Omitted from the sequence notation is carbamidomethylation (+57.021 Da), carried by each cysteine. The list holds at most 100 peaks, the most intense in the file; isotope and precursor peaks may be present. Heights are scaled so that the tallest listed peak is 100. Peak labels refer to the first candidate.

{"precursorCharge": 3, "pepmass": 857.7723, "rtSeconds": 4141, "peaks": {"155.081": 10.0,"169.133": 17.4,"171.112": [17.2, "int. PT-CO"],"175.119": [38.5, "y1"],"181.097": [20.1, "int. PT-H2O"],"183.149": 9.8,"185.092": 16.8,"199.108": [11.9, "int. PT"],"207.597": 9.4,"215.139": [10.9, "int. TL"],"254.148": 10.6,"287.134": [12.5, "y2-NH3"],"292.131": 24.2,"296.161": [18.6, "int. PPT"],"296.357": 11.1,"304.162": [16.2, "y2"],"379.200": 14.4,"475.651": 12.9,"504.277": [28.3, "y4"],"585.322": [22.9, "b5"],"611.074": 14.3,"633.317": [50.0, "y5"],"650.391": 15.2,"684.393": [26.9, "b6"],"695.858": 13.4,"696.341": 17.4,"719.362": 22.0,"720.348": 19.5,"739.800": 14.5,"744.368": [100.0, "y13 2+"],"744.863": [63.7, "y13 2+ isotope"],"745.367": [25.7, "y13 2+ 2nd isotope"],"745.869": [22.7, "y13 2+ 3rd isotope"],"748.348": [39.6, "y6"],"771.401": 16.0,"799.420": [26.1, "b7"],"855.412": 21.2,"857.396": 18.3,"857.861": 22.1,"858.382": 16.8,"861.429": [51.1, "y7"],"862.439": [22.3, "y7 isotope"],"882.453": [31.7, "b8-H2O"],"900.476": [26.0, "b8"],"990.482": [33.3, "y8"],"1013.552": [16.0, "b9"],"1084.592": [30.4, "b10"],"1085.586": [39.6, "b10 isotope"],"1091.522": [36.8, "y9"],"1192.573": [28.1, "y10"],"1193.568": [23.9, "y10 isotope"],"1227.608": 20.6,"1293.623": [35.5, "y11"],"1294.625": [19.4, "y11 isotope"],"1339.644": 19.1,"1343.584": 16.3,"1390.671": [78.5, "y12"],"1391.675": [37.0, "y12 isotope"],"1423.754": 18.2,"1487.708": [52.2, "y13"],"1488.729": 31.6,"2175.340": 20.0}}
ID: KLDLDVDTLAPPTTTEIDELSER - firm
Precursor error: -0.5 ppm
Share of listed intensity explained: 70%
Source protein: V-type proton ATPase subunit a (MMYC01_209088, A0A175VTB0)
Protein positions: 85-107
Neutral mass: 2570.295 Da
Stretches of unproven order: K1-D5, L20-S21

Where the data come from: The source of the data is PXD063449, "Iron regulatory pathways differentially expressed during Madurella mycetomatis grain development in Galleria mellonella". Source species: Madurella mycetomatis. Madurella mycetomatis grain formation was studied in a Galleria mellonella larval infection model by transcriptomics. Experimental condition: strain: MM55; material: mycelia; treatment: iron limitation; time: 7 days; medium: iron-deplete yeast nitrogen base with glucose and glutamine, pH 6.5; extract: SDS lysate, FASP tryptic digest. The sample was digested using trypsin. Fragmentation by HCD; spectra measured on Q Exactive.